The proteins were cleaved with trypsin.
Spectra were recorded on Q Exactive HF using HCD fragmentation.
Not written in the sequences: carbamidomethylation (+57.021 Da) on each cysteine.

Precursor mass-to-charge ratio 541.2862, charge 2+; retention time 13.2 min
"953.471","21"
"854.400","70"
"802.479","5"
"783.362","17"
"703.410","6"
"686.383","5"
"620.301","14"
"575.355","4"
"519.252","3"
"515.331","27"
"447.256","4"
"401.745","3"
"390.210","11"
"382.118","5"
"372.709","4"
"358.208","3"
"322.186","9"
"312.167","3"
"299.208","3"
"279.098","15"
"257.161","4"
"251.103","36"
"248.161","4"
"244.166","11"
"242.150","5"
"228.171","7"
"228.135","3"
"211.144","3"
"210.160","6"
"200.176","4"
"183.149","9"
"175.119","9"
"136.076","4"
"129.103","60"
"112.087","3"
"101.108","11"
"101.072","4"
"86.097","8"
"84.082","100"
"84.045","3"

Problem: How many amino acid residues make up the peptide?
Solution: Length: 10 residues.

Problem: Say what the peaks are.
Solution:
175.119 y1
390.210 y4
519.252 y5
620.301 y6
783.362 y7
854.400 y8
953.471 y9
228.171 b2
299.208 b3
210.160 b2-H2O
211.144 b2-NH3
101.108 a1
200.176 a2
84.045 E-H2O immonium
84.082 K-NH3 immonium
112.087 R-NH3 immonium
136.076 Y immonium

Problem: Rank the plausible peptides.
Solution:
  KVAYTEGSAR	confident

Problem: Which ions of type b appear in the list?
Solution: b2 and b3.